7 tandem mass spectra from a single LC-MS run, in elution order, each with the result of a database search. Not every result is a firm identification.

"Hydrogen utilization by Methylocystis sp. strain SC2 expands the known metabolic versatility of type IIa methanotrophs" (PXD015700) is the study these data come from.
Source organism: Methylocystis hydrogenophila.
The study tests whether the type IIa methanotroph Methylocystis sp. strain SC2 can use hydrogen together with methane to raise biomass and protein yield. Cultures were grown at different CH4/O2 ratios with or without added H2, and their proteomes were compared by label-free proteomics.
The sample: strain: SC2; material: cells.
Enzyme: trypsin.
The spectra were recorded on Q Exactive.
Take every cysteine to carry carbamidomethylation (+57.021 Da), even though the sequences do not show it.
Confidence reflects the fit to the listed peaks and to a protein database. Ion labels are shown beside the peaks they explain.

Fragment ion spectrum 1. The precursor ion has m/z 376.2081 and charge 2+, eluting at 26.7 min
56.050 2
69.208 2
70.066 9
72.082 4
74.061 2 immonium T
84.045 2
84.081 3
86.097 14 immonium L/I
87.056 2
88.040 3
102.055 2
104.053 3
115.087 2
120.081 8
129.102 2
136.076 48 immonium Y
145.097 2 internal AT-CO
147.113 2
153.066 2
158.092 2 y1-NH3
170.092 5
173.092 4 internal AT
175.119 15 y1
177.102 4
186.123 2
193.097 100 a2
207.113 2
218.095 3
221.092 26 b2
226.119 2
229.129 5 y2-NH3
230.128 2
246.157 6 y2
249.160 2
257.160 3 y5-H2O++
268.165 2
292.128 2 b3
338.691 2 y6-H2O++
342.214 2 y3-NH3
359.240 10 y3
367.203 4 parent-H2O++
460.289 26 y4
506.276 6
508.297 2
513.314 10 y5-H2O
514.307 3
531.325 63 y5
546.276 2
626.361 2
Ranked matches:
  GYATLAR, probability 80%
  anything else, probability 20%
Measured neutral mass: 750.402 Da

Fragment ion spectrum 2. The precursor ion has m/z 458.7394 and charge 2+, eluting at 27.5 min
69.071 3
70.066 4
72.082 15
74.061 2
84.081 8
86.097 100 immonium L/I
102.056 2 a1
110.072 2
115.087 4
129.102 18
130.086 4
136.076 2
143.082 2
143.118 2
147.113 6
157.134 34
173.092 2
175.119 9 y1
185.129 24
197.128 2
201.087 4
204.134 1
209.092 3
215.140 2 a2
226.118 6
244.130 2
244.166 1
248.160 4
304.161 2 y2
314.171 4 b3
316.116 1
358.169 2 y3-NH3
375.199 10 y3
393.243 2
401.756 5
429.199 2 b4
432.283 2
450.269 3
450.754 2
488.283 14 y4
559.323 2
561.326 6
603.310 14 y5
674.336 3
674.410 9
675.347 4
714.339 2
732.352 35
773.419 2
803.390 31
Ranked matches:
  EIADLAER, probability 95%
Measured neutral mass: 915.464 Da

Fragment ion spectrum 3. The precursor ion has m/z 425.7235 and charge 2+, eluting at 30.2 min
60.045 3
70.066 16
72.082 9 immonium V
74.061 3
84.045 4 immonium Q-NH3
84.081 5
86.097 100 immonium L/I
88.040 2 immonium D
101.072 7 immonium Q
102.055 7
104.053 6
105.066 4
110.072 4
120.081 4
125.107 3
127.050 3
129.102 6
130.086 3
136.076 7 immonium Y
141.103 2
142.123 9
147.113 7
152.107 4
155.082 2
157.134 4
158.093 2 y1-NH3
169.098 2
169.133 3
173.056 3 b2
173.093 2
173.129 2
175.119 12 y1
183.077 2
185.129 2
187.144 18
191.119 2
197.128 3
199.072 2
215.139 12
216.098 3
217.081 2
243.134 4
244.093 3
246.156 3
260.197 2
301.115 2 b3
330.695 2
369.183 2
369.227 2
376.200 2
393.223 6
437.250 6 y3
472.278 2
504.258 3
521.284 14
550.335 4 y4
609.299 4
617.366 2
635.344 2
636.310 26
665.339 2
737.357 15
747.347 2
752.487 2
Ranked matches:
  GDQLYVR, probability 30%
  anything else, probability 70%
Measured neutral mass: 849.432 Da

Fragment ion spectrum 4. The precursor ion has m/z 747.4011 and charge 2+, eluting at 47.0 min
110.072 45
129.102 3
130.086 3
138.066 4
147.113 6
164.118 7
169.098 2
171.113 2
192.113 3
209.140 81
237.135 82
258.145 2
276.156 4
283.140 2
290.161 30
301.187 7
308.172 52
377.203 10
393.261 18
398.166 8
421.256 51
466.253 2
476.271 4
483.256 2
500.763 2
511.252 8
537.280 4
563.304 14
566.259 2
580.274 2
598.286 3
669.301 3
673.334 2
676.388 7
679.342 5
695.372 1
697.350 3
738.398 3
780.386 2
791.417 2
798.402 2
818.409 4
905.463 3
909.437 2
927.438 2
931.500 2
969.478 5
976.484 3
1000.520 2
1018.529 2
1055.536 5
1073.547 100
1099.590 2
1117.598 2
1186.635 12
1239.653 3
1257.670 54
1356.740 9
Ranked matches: none found
Measured neutral mass: 1492.788 Da

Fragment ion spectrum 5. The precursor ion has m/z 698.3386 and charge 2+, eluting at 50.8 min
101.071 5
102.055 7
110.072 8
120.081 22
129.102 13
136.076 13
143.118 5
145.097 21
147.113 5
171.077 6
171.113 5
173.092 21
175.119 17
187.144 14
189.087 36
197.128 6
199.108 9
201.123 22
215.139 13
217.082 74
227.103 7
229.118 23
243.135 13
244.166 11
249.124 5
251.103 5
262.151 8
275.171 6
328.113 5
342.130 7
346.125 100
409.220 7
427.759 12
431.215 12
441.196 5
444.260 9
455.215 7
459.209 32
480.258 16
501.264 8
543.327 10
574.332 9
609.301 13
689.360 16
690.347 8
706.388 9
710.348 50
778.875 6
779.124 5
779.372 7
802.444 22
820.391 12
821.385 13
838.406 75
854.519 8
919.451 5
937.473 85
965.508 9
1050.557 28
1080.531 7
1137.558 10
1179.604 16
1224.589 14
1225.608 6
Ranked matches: unknown
Measured neutral mass: 1394.663 Da

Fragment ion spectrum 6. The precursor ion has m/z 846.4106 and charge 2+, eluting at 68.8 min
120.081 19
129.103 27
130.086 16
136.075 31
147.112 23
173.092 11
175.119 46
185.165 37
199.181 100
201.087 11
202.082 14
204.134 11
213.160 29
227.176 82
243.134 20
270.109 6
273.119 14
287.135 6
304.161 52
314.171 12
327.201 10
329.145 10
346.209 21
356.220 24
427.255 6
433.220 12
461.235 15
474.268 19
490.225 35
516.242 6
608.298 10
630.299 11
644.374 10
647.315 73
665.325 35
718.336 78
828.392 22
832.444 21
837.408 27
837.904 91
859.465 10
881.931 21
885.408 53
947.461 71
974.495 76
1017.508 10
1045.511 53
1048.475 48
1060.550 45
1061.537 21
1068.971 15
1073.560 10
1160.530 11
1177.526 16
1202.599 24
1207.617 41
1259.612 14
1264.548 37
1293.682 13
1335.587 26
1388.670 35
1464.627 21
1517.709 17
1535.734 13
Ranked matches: no reliable match
Measured neutral mass: 1690.807 Da

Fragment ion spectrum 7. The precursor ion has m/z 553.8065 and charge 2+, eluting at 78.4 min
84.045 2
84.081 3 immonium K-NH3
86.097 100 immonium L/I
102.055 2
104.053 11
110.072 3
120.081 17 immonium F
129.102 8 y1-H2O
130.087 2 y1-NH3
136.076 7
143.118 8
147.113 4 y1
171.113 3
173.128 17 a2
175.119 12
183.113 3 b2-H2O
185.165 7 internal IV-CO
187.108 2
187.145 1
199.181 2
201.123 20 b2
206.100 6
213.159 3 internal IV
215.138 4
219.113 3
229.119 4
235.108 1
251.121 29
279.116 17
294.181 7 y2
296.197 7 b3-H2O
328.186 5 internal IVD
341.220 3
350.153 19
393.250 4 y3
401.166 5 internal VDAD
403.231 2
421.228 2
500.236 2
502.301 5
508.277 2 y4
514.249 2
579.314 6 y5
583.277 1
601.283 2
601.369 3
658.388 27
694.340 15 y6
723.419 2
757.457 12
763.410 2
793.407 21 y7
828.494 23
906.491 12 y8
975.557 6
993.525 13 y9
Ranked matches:
  ISIVDADVFK, probability 99%
Measured neutral mass: 1105.598 Da
Probable second peptide in the scan: MFAVGVVIDR, charge 2, m/z 553.80; its peaks: y1 = 175.119; b2 = 279.116; b3 = 350.153; y3 = 403.231; y4 = 502.301; y5 = 601.369; y6 = 658.388; y7 = 757.457; y8 = 828.494; y9 = 975.557